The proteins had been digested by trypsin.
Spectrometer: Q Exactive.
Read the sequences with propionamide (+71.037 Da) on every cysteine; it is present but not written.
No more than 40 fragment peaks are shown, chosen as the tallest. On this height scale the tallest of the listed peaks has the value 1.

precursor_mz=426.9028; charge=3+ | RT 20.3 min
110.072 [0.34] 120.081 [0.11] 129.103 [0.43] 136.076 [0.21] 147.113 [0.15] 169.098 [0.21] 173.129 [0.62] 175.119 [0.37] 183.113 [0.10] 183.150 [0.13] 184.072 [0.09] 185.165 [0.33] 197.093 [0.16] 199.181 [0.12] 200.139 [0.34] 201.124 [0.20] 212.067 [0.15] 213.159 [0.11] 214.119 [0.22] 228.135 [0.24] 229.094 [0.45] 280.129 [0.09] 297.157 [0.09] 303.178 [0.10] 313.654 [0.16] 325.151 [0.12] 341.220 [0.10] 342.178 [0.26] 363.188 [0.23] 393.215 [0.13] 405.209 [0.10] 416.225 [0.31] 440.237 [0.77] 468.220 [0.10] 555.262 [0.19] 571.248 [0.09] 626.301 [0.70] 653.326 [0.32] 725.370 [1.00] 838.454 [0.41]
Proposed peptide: VNNLIVADHQR
Est. probability: 0.99
Modified residues: none; Formula: C54H91N19O17; Precursor error: +2.0 ppm; Share of listed intensity explained: 63%; Cleavages seen: 8 of 10; Observed mass: 1277.687 Da; Order not shown by the fragments: V1-N2, N3-L4
Ion assignments: 110.072 -> imm H, 175.119 -> y1, 185.165 -> int(IV-CO), 197.093 -> b2-NH3, 200.139 -> int(NL-CO), 213.159 -> int(IV), 214.119 -> b2, 228.135 -> int(NL), 229.094 -> int(NN), 303.178 -> y2, 313.654 -> y5++, 341.220 -> int(NLI), 342.178 -> int(NNL), 363.188 -> y6++, 440.237 -> y3, 555.262 -> y4, 626.301 -> y5, 725.370 -> y6, 838.454 -> y7